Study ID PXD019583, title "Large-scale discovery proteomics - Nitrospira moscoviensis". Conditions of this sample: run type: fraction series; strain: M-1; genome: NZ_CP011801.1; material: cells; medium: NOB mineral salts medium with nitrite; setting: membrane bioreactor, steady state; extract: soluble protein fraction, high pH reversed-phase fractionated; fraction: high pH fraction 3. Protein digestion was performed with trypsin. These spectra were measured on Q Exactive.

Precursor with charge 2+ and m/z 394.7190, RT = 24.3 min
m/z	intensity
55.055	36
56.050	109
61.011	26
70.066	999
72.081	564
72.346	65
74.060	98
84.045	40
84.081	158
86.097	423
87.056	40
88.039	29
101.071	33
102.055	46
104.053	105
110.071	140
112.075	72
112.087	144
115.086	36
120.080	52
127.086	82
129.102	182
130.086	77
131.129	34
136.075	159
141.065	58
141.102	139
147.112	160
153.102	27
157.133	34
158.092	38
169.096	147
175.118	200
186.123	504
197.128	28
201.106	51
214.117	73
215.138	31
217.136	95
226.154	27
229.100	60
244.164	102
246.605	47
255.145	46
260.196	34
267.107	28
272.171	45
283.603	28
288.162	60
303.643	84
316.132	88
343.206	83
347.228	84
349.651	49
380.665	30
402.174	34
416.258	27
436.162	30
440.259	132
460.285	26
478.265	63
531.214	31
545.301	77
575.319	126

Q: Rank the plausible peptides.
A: NVPMSLK
Confidence: 95%

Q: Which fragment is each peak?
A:
147.112	y1 +K
260.196	y2 +L
347.228	y3 +S
478.265	y4 +M
575.319	y5 +P
288.162	y5++
214.117	b2 +NV
129.102	y1-H2O
130.086	y1-NH3
87.056	a1
186.123	a2
197.128	int. VP
201.106	int. PM-CO
229.100	int. PM
316.132	int. PMS
70.066	immonium P
72.081	immonium V
84.081	immonium K-NH3
86.097	immonium L/I
104.053	immonium M

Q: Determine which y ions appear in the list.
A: y1, y2, y3, y4 and y5.

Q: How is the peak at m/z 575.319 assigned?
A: The m/z 575.319 peak is y5, meaning the last 5 residues (PMSLK), charge 1+.